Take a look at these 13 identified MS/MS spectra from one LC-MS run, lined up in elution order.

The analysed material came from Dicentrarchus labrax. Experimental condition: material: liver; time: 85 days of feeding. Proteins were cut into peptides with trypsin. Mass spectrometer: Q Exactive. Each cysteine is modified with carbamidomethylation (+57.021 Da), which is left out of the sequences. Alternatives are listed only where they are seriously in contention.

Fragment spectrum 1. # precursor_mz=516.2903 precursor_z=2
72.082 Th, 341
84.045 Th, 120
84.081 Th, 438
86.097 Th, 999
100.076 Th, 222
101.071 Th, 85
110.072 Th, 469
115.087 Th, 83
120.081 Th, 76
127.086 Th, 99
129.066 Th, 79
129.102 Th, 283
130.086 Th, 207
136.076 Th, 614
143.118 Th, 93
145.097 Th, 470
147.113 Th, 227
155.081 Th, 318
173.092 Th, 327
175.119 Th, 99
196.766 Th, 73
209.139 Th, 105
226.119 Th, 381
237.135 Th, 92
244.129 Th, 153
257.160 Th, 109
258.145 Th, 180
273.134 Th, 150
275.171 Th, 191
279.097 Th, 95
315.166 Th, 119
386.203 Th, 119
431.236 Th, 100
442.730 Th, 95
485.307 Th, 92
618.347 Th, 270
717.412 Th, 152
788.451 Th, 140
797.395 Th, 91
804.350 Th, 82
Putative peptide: ATAAVTLEQK, near certain
Precursor mass error: +0.2 ppm
Intensity explained: 67%
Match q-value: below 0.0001
Peak labels:
72.082 Th, 341 <immonium V>
84.045 Th, 120 <immonium E-H2O>
84.081 Th, 438 <immonium K-NH3>
86.097 Th, 999 <immonium L/I>
100.076 Th, 222 <?>
101.071 Th, 85 <immonium Q>
110.072 Th, 469 <?>
115.087 Th, 83 <?>
120.081 Th, 76 <?>
127.086 Th, 99 <?>
129.066 Th, 79 <?>
129.102 Th, 283 <y_1-H2O+>
130.086 Th, 207 <y_1-NH3+>
136.076 Th, 614 <?>
143.118 Th, 93 <?>
145.097 Th, 470 <a_2+>
147.113 Th, 227 <y_1+>
155.081 Th, 318 <b_2-H2O+>
173.092 Th, 327 <b_2+>
175.119 Th, 99 <?>
196.766 Th, 73 <?>
209.139 Th, 105 <?>
226.119 Th, 381 <b_3-H2O+>
237.135 Th, 92 <?>
244.129 Th, 153 <b_3+>
257.160 Th, 109 <y_2-H2O+>
258.145 Th, 180 <y_2-NH3+>
273.134 Th, 150 <?>
275.171 Th, 191 <y_2+>
279.097 Th, 95 <?>
315.166 Th, 119 <b_4+>
386.203 Th, 119 <y_3-H2O+>
431.236 Th, 100 <?>
442.730 Th, 95 <?>
485.307 Th, 92 <?>
618.347 Th, 270 <y_5+>
717.412 Th, 152 <y_6+>
788.451 Th, 140 <y_7+>
797.395 Th, 91 <?>
804.350 Th, 82 <?>

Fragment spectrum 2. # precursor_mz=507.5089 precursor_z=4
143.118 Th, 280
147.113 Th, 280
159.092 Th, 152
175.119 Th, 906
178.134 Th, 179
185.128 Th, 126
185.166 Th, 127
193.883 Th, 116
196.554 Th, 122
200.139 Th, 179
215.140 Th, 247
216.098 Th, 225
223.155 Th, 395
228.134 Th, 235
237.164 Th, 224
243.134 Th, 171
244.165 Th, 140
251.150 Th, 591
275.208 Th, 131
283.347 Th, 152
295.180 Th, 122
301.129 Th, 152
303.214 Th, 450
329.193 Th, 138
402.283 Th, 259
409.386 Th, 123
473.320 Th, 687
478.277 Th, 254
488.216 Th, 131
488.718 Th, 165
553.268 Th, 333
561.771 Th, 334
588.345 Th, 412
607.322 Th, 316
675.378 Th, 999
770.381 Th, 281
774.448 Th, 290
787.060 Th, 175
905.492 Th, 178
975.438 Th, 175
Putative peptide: HLNLEYHSQMVSDAVKR, near certain
Precursor mass error: +0.5 ppm
Intensity explained: 71%
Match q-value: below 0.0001
Peak labels:
143.118 Th, 280 <?>
147.113 Th, 280 <?>
159.092 Th, 152 <?>
175.119 Th, 906 <y_1+>
178.134 Th, 179 <?>
185.128 Th, 126 <?>
185.166 Th, 127 <?>
193.883 Th, 116 <?>
196.554 Th, 122 <?>
200.139 Th, 179 <int. LN-CO>
215.140 Th, 247 <int. LE-CO>
216.098 Th, 225 <int. SQ>
223.155 Th, 395 <a_2+>
228.134 Th, 235 <int. LN>
237.164 Th, 224 <y_4++>
243.134 Th, 171 <int. LE>
244.165 Th, 140 <?>
251.150 Th, 591 <b_2+>
275.208 Th, 131 <?>
283.347 Th, 152 <?>
295.180 Th, 122 <?>
301.129 Th, 152 <int. YH>
303.214 Th, 450 <y_2+>
329.193 Th, 138 <?>
402.283 Th, 259 <y_3+>
409.386 Th, 123 <?>
473.320 Th, 687 <y_4+>
478.277 Th, 254 <b_4+>
488.216 Th, 131 <?>
488.718 Th, 165 <?>
553.268 Th, 333 <?>
561.771 Th, 334 <b_9++>
588.345 Th, 412 <y_5+>
607.322 Th, 316 <b_5+>
675.378 Th, 999 <y_6+>
770.381 Th, 281 <b_6+>
774.448 Th, 290 <y_7+>
787.060 Th, 175 <?>
905.492 Th, 178 <y_8+>
975.438 Th, 175 <?>

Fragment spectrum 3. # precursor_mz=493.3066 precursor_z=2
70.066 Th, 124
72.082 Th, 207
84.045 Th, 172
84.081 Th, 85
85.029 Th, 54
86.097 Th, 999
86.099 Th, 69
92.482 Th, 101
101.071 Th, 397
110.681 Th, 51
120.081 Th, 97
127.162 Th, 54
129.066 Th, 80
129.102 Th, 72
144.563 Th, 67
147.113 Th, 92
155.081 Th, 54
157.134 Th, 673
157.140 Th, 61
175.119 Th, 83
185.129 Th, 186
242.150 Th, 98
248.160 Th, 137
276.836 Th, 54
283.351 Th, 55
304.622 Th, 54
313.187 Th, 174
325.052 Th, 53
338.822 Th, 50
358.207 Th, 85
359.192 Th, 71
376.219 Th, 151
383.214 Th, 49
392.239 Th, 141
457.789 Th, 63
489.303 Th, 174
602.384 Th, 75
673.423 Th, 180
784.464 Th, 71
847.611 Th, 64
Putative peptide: ALQALLQTK, near certain
Precursor mass error: +1.9 ppm
Intensity explained: 73%
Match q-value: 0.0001
Peak labels:
70.066 Th, 124 <?>
72.082 Th, 207 <?>
84.045 Th, 172 <immonium Q-NH3>
84.081 Th, 85 <immonium K-NH3>
85.029 Th, 54 <?>
86.097 Th, 999 <immonium L/I>
86.099 Th, 69 <?>
92.482 Th, 101 <?>
101.071 Th, 397 <immonium Q>
110.681 Th, 51 <?>
120.081 Th, 97 <?>
127.162 Th, 54 <?>
129.066 Th, 80 <?>
129.102 Th, 72 <y_1-H2O+>
144.563 Th, 67 <?>
147.113 Th, 92 <y_1+>
155.081 Th, 54 <?>
157.134 Th, 673 <a_2+>
157.140 Th, 61 <?>
175.119 Th, 83 <?>
185.129 Th, 186 <b_2+>
242.150 Th, 98 <int. LQ>
248.160 Th, 137 <y_2+>
276.836 Th, 54 <?>
283.351 Th, 55 <?>
304.622 Th, 54 <?>
313.187 Th, 174 <b_3+>
325.052 Th, 53 <?>
338.822 Th, 50 <?>
358.207 Th, 85 <y_3-H2O+>
359.192 Th, 71 <y_3-NH3+>
376.219 Th, 151 <y_3+>
383.214 Th, 49 <?>
392.239 Th, 141 <y_7-H2O++>
457.789 Th, 63 <y_8++>
489.303 Th, 174 <y_4+>
602.384 Th, 75 <y_5+>
673.423 Th, 180 <y_6+>
784.464 Th, 71 <y_7-NH3+>
847.611 Th, 64 <?>

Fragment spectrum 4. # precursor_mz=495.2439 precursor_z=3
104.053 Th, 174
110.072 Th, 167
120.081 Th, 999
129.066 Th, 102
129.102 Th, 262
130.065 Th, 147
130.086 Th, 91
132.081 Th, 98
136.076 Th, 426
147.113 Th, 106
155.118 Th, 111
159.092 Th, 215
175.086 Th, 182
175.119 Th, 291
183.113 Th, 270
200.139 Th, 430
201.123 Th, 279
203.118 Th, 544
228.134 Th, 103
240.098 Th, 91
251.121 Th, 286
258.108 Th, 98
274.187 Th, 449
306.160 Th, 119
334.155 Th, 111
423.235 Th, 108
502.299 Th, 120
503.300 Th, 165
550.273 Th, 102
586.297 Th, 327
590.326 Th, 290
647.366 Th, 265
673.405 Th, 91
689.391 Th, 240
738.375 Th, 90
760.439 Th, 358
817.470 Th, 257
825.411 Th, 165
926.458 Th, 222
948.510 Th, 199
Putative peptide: FMEQMGINMVKR, very likely
Precursor mass error: -3.1 ppm
Intensity explained: 27%
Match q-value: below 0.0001
Peak labels:
104.053 Th, 174 <immonium M>
110.072 Th, 167 <?>
120.081 Th, 999 <immonium F>
129.066 Th, 102 <?>
129.102 Th, 262 <?>
130.065 Th, 147 <?>
130.086 Th, 91 <?>
132.081 Th, 98 <?>
136.076 Th, 426 <?>
147.113 Th, 106 <?>
155.118 Th, 111 <?>
159.092 Th, 215 <?>
175.086 Th, 182 <?>
175.119 Th, 291 <y_1+>
183.113 Th, 270 <?>
200.139 Th, 430 <?>
201.123 Th, 279 <?>
203.118 Th, 544 <?>
228.134 Th, 103 <?>
240.098 Th, 91 <?>
251.121 Th, 286 <a_2+>
258.108 Th, 98 <?>
274.187 Th, 449 <?>
306.160 Th, 119 <?>
334.155 Th, 111 <?>
423.235 Th, 108 <?>
502.299 Th, 120 <?>
503.300 Th, 165 <?>
550.273 Th, 102 <?>
586.297 Th, 327 <?>
590.326 Th, 290 <?>
647.366 Th, 265 <y_5+>
673.405 Th, 91 <?>
689.391 Th, 240 <?>
738.375 Th, 90 <?>
760.439 Th, 358 <?>
817.470 Th, 257 <y_7+>
825.411 Th, 165 <?>
926.458 Th, 222 <?>
948.510 Th, 199 <y_8+>

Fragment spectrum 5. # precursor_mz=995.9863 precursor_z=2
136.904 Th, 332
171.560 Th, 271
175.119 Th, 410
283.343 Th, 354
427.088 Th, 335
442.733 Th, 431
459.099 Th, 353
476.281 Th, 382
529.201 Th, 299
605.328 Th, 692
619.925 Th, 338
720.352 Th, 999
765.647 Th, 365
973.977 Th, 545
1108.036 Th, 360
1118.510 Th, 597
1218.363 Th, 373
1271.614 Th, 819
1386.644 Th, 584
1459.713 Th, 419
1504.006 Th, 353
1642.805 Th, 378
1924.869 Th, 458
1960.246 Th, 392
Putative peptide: TCAALVTRPWDDETLSR, very likely
Precursor mass error: +0.1 ppm
Intensity explained: 41%
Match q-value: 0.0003
Peak labels:
136.904 Th, 332 <?>
171.560 Th, 271 <?>
175.119 Th, 410 <y_1+>
283.343 Th, 354 <?>
427.088 Th, 335 <?>
442.733 Th, 431 <?>
459.099 Th, 353 <?>
476.281 Th, 382 <y_4+>
529.201 Th, 299 <?>
605.328 Th, 692 <y_5+>
619.925 Th, 338 <?>
720.352 Th, 999 <y_6+>
765.647 Th, 365 <?>
973.977 Th, 545 <?>
1108.036 Th, 360 <?>
1118.510 Th, 597 <y_9+>
1218.363 Th, 373 <?>
1271.614 Th, 819 <b_11+>
1386.644 Th, 584 <b_12+>
1459.713 Th, 419 <?>
1504.006 Th, 353 <?>
1642.805 Th, 378 <?>
1924.869 Th, 458 <?>
1960.246 Th, 392 <?>

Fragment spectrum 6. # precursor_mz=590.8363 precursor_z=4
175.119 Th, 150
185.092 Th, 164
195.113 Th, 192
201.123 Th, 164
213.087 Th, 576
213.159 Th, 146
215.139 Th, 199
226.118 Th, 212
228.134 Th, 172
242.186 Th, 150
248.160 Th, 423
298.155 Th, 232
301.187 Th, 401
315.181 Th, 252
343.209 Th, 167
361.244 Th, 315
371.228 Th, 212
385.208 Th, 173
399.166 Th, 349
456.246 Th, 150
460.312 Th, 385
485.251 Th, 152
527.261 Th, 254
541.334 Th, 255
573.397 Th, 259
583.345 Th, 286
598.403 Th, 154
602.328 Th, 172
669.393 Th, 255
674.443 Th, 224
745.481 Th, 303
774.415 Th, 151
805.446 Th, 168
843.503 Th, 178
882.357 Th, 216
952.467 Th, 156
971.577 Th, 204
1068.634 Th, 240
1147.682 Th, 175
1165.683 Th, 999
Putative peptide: IKEVAQPDWKPPPEATLVLTK, near certain
Precursor mass error: +0.4 ppm
Intensity explained: 70%
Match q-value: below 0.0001
Peak labels:
175.119 Th, 150 <?>
185.092 Th, 164 <int. PD-CO>
195.113 Th, 192 <int. PP>
201.123 Th, 164 <?>
213.087 Th, 576 <int. PD>
213.159 Th, 146 <int. LV>
215.139 Th, 199 <int. TL>
226.118 Th, 212 <int. QP>
228.134 Th, 172 <?>
242.186 Th, 150 <b_2+>
248.160 Th, 423 <y_2+>
298.155 Th, 232 <?>
301.187 Th, 401 <?>
315.181 Th, 252 <int. WK>
343.209 Th, 167 <?>
361.244 Th, 315 <y_3+>
371.228 Th, 212 <b_3+>
385.208 Th, 173 <?>
399.166 Th, 349 <int. PDW>
456.246 Th, 150 <?>
460.312 Th, 385 <y_4+>
485.251 Th, 152 <?>
527.261 Th, 254 <int. PDWK>
541.334 Th, 255 <b_5+>
573.397 Th, 259 <y_5+>
583.345 Th, 286 <y_11++>
598.403 Th, 154 <?>
602.328 Th, 172 <?>
669.393 Th, 255 <b_6+>
674.443 Th, 224 <y_6+>
745.481 Th, 303 <y_7+>
774.415 Th, 151 <?>
805.446 Th, 168 <?>
843.503 Th, 178 <?>
882.357 Th, 216 <?>
952.467 Th, 156 <?>
971.577 Th, 204 <y_9+>
1068.634 Th, 240 <y_10+>
1147.682 Th, 175 <y_11-H2O+>
1165.683 Th, 999 <y_11+>

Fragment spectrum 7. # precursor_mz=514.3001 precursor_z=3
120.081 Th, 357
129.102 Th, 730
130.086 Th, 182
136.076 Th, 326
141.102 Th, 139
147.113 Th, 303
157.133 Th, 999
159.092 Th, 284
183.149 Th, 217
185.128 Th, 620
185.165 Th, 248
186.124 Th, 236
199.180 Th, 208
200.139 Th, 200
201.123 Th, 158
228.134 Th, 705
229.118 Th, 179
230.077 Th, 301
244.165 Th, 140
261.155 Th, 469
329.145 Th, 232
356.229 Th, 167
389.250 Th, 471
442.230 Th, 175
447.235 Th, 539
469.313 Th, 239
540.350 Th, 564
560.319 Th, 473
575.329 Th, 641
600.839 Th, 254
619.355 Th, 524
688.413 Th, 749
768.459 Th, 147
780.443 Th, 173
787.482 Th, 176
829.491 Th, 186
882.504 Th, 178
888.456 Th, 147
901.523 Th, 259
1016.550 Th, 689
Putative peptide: KGGIIAIDNVLWGGK, near certain
Precursor mass error: +0.8 ppm
Intensity explained: 41%
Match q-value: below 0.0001
Peak labels:
120.081 Th, 357 <?>
129.102 Th, 730 <y_1-H2O+>
130.086 Th, 182 <y_1-NH3+>
136.076 Th, 326 <?>
141.102 Th, 139 <?>
147.113 Th, 303 <y_1+>
157.133 Th, 999 <?>
159.092 Th, 284 <immonium W>
183.149 Th, 217 <?>
185.128 Th, 620 <?>
185.165 Th, 248 <?>
186.124 Th, 236 <b_2+>
199.180 Th, 208 <?>
200.139 Th, 200 <?>
201.123 Th, 158 <?>
228.134 Th, 705 <int. GGI>
229.118 Th, 179 <?>
230.077 Th, 301 <?>
244.165 Th, 140 <?>
261.155 Th, 469 <y_3+>
329.145 Th, 232 <int. DNV>
356.229 Th, 167 <b_4+>
389.250 Th, 471 <?>
442.230 Th, 175 <int. IDNV>
447.235 Th, 539 <y_4+>
469.313 Th, 239 <b_5+>
540.350 Th, 564 <b_6+>
560.319 Th, 473 <y_5+>
575.329 Th, 641 <?>
600.839 Th, 254 <?>
619.355 Th, 524 <?>
688.413 Th, 749 <?>
768.459 Th, 147 <b_8+>
780.443 Th, 173 <?>
787.482 Th, 176 <?>
829.491 Th, 186 <?>
882.504 Th, 178 <b_9+>
888.456 Th, 147 <y_8+>
901.523 Th, 259 <?>
1016.550 Th, 689 <?>

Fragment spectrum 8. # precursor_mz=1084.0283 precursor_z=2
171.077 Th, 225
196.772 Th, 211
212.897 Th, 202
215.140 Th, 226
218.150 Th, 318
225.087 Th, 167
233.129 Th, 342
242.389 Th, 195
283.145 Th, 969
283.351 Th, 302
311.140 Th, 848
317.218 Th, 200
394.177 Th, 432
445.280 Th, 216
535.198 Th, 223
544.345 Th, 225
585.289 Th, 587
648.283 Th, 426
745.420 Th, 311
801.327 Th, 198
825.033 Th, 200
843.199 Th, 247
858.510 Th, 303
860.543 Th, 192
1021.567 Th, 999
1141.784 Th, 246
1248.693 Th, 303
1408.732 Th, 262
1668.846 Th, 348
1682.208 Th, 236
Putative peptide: YFTSPYCNIYLNSVQVAK, near certain
Precursor mass error: -1.6 ppm
Intensity explained: 63%
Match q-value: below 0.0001
Peak labels:
171.077 Th, 225 <?>
196.772 Th, 211 <?>
212.897 Th, 202 <?>
215.140 Th, 226 <?>
218.150 Th, 318 <y_2+>
225.087 Th, 167 <?>
233.129 Th, 342 <?>
242.389 Th, 195 <?>
283.145 Th, 969 <a_2+>
283.351 Th, 302 <?>
311.140 Th, 848 <b_2+>
317.218 Th, 200 <y_3+>
394.177 Th, 432 <b_3-H2O+>
445.280 Th, 216 <y_4+>
535.198 Th, 223 <int. PYCN>
544.345 Th, 225 <y_5+>
585.289 Th, 587 <?>
648.283 Th, 426 <int. PYCNI>
745.420 Th, 311 <y_7+>
801.327 Th, 198 <?>
825.033 Th, 200 <?>
843.199 Th, 247 <?>
858.510 Th, 303 <y_8+>
860.543 Th, 192 <?>
1021.567 Th, 999 <y_9+>
1141.784 Th, 246 <?>
1248.693 Th, 303 <y_11+>
1408.732 Th, 262 <y_12+>
1668.846 Th, 348 <y_14+>
1682.208 Th, 236 <?>

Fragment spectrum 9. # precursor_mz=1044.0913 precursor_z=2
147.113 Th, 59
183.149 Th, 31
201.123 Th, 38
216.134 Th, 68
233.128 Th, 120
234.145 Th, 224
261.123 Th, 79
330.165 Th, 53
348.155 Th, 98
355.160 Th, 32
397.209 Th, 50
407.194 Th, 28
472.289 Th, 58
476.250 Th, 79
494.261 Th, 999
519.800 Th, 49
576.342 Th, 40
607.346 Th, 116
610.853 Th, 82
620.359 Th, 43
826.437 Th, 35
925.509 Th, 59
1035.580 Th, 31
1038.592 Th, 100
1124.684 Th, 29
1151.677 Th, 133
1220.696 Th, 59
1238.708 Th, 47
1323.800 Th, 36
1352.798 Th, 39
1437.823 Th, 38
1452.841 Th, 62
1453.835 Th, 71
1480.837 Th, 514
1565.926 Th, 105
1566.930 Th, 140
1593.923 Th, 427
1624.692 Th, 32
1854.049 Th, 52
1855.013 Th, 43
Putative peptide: TTLRPQEVLLSIEIPYSK, near certain
Precursor mass error: +0.3 ppm
Intensity explained: 93%
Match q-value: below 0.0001
Peak labels:
147.113 Th, 59 <y_1+>
183.149 Th, 31 <?>
201.123 Th, 38 <int. LS>
216.134 Th, 68 <y_2-H2O+>
233.128 Th, 120 <int. PY-CO>
234.145 Th, 224 <y_2+>
261.123 Th, 79 <int. PY>
330.165 Th, 53 <int. SIE>
348.155 Th, 98 <int. PYS>
355.160 Th, 32 <int. PQE>
397.209 Th, 50 <y_3+>
407.194 Th, 28 <?>
472.289 Th, 58 <b_4+>
476.250 Th, 79 <y_4-H2O+>
494.261 Th, 999 <y_4+>
519.800 Th, 49 <b_9++>
576.342 Th, 40 <b_10++>
607.346 Th, 116 <y_5+>
610.853 Th, 82 <b_11-H2O++>
620.359 Th, 43 <?>
826.437 Th, 35 <b_7+>
925.509 Th, 59 <b_8+>
1035.580 Th, 31 <precursor-NH3++>
1038.592 Th, 100 <b_9+>
1124.684 Th, 29 <?>
1151.677 Th, 133 <b_10+>
1220.696 Th, 59 <b_11-H2O+>
1238.708 Th, 47 <b_11+>
1323.800 Th, 36 <?>
1352.798 Th, 39 <?>
1437.823 Th, 38 <?>
1452.841 Th, 62 <a_13+>
1453.835 Th, 71 <a_13+ isotope>
1480.837 Th, 514 <b_13+>
1565.926 Th, 105 <a_14+>
1566.930 Th, 140 <a_14+ isotope>
1593.923 Th, 427 <b_14+>
1624.692 Th, 32 <?>
1854.049 Th, 52 <b_16+>
1855.013 Th, 43 <?>

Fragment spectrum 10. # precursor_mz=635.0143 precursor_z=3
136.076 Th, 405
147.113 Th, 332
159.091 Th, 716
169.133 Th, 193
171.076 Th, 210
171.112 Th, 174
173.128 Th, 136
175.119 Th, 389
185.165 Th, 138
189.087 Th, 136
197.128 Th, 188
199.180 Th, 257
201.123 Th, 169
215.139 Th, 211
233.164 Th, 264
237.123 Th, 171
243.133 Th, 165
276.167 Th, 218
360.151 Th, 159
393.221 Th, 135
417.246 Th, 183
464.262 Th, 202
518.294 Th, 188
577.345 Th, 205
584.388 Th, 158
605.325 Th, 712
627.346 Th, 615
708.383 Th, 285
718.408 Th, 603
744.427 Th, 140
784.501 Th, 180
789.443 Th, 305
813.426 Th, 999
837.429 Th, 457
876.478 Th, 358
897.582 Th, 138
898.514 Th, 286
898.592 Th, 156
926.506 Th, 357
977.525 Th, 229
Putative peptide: LRDLEWLTSALSTGNVK, near certain
Precursor mass error: -0.0 ppm
Intensity explained: 63%
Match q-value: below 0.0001
Peak labels:
136.076 Th, 405 <?>
147.113 Th, 332 <y_1+>
159.091 Th, 716 <immonium W>
169.133 Th, 193 <?>
171.076 Th, 210 <int. TS-H2O>
171.112 Th, 174 <?>
173.128 Th, 136 <int. LS-CO>
175.119 Th, 389 <?>
185.165 Th, 138 <?>
189.087 Th, 136 <int. TS>
197.128 Th, 188 <int. LT-H2O>
199.180 Th, 257 <?>
201.123 Th, 169 <int. LS>
215.139 Th, 211 <int. LT>
233.164 Th, 264 <?>
237.123 Th, 171 <?>
243.133 Th, 165 <int. LE>
276.167 Th, 218 <?>
360.151 Th, 159 <int. STGN>
393.221 Th, 135 <?>
417.246 Th, 183 <y_4+>
464.262 Th, 202 <?>
518.294 Th, 188 <y_5+>
577.345 Th, 205 <?>
584.388 Th, 158 <?>
605.325 Th, 712 <y_6+>
627.346 Th, 615 <b_5+>
708.383 Th, 285 <?>
718.408 Th, 603 <y_7+>
744.427 Th, 140 <?>
784.501 Th, 180 <?>
789.443 Th, 305 <y_8+>
813.426 Th, 999 <b_6+>
837.429 Th, 457 <?>
876.478 Th, 358 <y_9+>
897.582 Th, 138 <?>
898.514 Th, 286 <a_7+>
898.592 Th, 156 <?>
926.506 Th, 357 <b_7+>
977.525 Th, 229 <y_10+>

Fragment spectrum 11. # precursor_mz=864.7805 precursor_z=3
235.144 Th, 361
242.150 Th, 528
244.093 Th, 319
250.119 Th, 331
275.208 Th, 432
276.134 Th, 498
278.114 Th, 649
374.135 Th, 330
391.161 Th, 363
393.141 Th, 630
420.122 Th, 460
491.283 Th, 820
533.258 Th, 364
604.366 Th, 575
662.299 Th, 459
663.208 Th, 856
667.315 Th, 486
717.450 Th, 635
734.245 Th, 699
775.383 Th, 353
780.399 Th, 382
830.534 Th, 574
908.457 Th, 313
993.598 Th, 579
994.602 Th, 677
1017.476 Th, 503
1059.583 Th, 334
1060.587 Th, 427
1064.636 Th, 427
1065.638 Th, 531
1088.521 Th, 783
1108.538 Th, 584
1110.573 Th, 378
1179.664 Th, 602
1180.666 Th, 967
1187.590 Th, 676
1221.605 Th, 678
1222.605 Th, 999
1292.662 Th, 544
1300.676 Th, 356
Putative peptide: AHTASAQLQAELAIVANQIEEQEK, near certain
Precursor mass error: +0.2 ppm
Intensity explained: 27%
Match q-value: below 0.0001
Peak labels:
235.144 Th, 361 <?>
242.150 Th, 528 <?>
244.093 Th, 319 <?>
250.119 Th, 331 <?>
275.208 Th, 432 <?>
276.134 Th, 498 <?>
278.114 Th, 649 <?>
374.135 Th, 330 <?>
391.161 Th, 363 <?>
393.141 Th, 630 <?>
420.122 Th, 460 <?>
491.283 Th, 820 <?>
533.258 Th, 364 <y_4+>
604.366 Th, 575 <?>
662.299 Th, 459 <y_5+>
663.208 Th, 856 <?>
667.315 Th, 486 <b_7+>
717.450 Th, 635 <?>
734.245 Th, 699 <?>
775.383 Th, 353 <y_6+>
780.399 Th, 382 <b_8+>
830.534 Th, 574 <?>
908.457 Th, 313 <b_9+>
993.598 Th, 579 <?>
994.602 Th, 677 <?>
1017.476 Th, 503 <y_8+>
1059.583 Th, 334 <?>
1060.587 Th, 427 <?>
1064.636 Th, 427 <?>
1065.638 Th, 531 <?>
1088.521 Th, 783 <y_9+>
1108.538 Th, 584 <b_11+>
1110.573 Th, 378 <?>
1179.664 Th, 602 <?>
1180.666 Th, 967 <?>
1187.590 Th, 676 <y_10+>
1221.605 Th, 678 <?>
1222.605 Th, 999 <?>
1292.662 Th, 544 <b_13+>
1300.676 Th, 356 <y_11+>

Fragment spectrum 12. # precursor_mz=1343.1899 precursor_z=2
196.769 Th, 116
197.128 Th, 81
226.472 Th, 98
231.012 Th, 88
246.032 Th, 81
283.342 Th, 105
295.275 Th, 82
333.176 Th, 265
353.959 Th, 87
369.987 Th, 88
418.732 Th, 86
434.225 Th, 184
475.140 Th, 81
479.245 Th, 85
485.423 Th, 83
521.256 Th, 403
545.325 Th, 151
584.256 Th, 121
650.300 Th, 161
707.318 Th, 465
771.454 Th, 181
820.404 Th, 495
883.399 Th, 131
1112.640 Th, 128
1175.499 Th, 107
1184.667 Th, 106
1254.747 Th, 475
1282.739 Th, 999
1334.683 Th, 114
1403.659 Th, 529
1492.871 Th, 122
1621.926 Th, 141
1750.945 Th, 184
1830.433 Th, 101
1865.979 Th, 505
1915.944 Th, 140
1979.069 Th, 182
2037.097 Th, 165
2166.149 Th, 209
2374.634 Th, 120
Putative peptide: MSLLGLRPMLAVPIEEDLGESTGEK, near certain
Precursor mass error: -4.2 ppm
Intensity explained: 73%
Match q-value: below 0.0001
Peak labels:
196.769 Th, 116 <?>
197.128 Th, 81 <int. VP>
226.472 Th, 98 <?>
231.012 Th, 88 <?>
246.032 Th, 81 <?>
283.342 Th, 105 <?>
295.275 Th, 82 <?>
333.176 Th, 265 <y_3+>
353.959 Th, 87 <?>
369.987 Th, 88 <?>
418.732 Th, 86 <?>
434.225 Th, 184 <y_4+>
475.140 Th, 81 <?>
479.245 Th, 85 <?>
485.423 Th, 83 <?>
521.256 Th, 403 <y_5+>
545.325 Th, 151 <?>
584.256 Th, 121 <int. PIEED>
650.300 Th, 161 <y_6+>
707.318 Th, 465 <y_7+>
771.454 Th, 181 <b_7+>
820.404 Th, 495 <y_8+>
883.399 Th, 131 <?>
1112.640 Th, 128 <b_10+>
1175.499 Th, 107 <y_11-H2O+>
1184.667 Th, 106 <?>
1254.747 Th, 475 <a_12+>
1282.739 Th, 999 <b_12+>
1334.683 Th, 114 <precursor-NH3++>
1403.659 Th, 529 <y_13+>
1492.871 Th, 122 <b_14+>
1621.926 Th, 141 <b_15+>
1750.945 Th, 184 <b_16+>
1830.433 Th, 101 <?>
1865.979 Th, 505 <b_17+>
1915.944 Th, 140 <?>
1979.069 Th, 182 <b_18+>
2037.097 Th, 165 <?>
2166.149 Th, 209 <?>
2374.634 Th, 120 <?>

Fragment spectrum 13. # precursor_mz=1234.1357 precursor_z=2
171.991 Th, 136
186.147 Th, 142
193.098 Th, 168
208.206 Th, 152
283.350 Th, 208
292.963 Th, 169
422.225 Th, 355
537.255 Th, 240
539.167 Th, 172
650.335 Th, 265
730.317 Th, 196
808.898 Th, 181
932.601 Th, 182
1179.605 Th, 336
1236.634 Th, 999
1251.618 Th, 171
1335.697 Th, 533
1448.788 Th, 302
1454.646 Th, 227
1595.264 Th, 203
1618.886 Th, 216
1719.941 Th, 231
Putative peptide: GYGEGGGGLTGLLVGTLDTVLDSTSK, very likely
Precursor mass error: +3.2 ppm
Intensity explained: 66%
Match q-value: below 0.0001
Peak labels:
171.991 Th, 136 <?>
186.147 Th, 142 <?>
193.098 Th, 168 <a_2+>
208.206 Th, 152 <?>
283.350 Th, 208 <?>
292.963 Th, 169 <?>
422.225 Th, 355 <y_4+>
537.255 Th, 240 <y_5+>
539.167 Th, 172 <?>
650.335 Th, 265 <y_6+>
730.317 Th, 196 <b_9-H2O+>
808.898 Th, 181 <?>
932.601 Th, 182 <?>
1179.605 Th, 336 <y_11+>
1236.634 Th, 999 <y_12+>
1251.618 Th, 171 <?>
1335.697 Th, 533 <y_13+>
1448.788 Th, 302 <y_14+>
1454.646 Th, 227 <?>
1595.264 Th, 203 <?>
1618.886 Th, 216 <y_16+>
1719.941 Th, 231 <y_17+>